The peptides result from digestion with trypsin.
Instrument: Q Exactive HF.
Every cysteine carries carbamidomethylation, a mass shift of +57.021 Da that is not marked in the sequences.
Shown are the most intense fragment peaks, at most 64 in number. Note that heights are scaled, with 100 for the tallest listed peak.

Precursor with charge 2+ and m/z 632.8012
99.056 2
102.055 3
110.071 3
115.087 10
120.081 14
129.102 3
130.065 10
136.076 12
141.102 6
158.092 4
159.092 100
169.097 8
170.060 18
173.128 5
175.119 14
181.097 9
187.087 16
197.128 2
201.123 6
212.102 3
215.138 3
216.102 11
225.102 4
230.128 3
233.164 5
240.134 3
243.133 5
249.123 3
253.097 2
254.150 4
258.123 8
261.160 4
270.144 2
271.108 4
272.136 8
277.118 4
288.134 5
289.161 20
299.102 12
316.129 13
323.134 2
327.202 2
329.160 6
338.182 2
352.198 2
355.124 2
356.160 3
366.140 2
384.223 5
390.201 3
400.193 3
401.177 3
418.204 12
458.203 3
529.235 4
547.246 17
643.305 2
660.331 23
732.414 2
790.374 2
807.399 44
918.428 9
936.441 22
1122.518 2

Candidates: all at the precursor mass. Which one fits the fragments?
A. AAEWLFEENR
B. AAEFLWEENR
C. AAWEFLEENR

Answer: C
Ion matches (b and y): 7 for A, 5 for B and 10 for C.

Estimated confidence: firm
Annotation: immonium E (102.055), a2 (115.087), immonium F (120.081), y1-NH3 (158.092), immonium W (159.092), y1 (175.119), internal LE-CO (215.138), internal AW-CO (230.128), internal FL-CO (233.164), internal LE (243.133), internal EF-CO (249.123), internal AW (258.123), internal FL (261.160), y2-NH3 (272.136), internal EF (277.118), internal WE-CO (288.134), y2 (289.161), internal WE (316.129), b3 (329.160), internal EFL (390.201), y3-H2O (400.193), y3-NH3 (401.177), y3 (418.204), b4 (458.203), y4-H2O (529.235), y4 (547.246), y5-NH3 (643.305), y5 (660.331), y6-NH3 (790.374), y6 (807.399), y7-H2O (918.428), y7 (936.441), y8 (1122.518)